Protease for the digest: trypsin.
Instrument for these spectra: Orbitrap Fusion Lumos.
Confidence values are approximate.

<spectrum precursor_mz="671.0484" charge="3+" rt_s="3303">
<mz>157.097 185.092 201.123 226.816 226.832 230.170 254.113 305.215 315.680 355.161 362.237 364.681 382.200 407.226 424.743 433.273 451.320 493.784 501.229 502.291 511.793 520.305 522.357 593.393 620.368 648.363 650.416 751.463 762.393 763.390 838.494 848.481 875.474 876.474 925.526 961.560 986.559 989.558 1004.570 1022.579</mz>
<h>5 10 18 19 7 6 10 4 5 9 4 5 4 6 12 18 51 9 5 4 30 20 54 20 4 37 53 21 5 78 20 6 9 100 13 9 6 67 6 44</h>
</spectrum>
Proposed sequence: [TMTpro]-GASQN[Deamidated]IIPSSTGAAK[TMTpro]
Est. probability: 98%
Elemental formula: C74[13C]14H149N19[15N]4O29
Theoretical neutral mass: 2010.1243 Da
Matched intensity: 84%
Backbone bonds with an ion: 14 of 14
Precursor neutral mass: 2010.123 Da
Explained peaks:
- 451.320: y1
- 522.357: y2
- 593.393: y3
- 650.416: y4
- 751.463: y5
- 838.494: y6
- 925.526: y7
- 1022.579: y8
- 511.793: y8++
- 362.237: b1
- 433.273: b2
- 520.305: b3
- 648.363: b4
- 763.390: b5
- 876.474: b6
- 989.558: b7
- 1004.570: y8-H2O
- 502.291: b3-H2O
- 620.368: a4
- 848.481: a6
- 961.560: a7
- 157.097: internal-PS-CO
- 185.092: internal-PS
- 501.229: internal-PSSTGA
- 305.215: whole tag